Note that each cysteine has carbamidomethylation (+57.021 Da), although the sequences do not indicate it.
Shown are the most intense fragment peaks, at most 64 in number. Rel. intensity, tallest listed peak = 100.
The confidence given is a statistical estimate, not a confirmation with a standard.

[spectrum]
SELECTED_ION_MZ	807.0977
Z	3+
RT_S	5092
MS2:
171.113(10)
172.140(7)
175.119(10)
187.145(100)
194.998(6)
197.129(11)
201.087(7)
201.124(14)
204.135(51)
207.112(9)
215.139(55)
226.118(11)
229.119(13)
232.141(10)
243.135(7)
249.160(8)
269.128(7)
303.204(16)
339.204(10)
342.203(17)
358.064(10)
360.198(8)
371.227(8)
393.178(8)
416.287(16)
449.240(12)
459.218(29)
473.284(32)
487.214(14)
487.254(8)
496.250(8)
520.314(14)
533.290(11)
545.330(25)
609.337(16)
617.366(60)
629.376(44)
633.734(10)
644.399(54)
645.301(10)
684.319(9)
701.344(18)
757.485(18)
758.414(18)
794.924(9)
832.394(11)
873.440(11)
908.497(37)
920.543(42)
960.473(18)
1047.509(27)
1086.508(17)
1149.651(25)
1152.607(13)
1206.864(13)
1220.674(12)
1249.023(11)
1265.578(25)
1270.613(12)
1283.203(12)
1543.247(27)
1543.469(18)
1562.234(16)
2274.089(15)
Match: TIASDNVQGAELATQYLVELVGK
Reliability: 0.99
Error: +2.9 ppm
Explained intensity: 43%
Bond coverage: 11 of 22
Measured neutral mass: 2418.271 Da
Residues whose order the peaks leave open: T1-I2, A3-V7, Q8-E11, L12-A13, T14-Q15, G22-K23
Peak labels: a2 at 187.145, b2 at 215.139, y6 at 644.399, y2 at 204.135, y8 at 920.543, y5 at 545.330, y10 at 1149.651, y7 at 757.485, b7 at 701.344, internal LVE at 342.203, b11 at 1086.508, y3 at 303.204, y4 at 416.287, internal VE-CO at 201.124, internal VE at 229.119, b2-H2O at 197.129, b7-NH3 at 684.319, internal TQY at 393.178, internal AE at 201.087, internal EL at 243.135

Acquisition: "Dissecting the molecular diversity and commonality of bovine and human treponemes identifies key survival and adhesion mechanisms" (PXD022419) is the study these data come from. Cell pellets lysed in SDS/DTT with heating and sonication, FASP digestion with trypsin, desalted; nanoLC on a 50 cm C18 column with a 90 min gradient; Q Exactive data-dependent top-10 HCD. The sample: organism: Treponema phagedenis; material: cell pellet. Digest: trypsin. Which instrument? Q Exactive.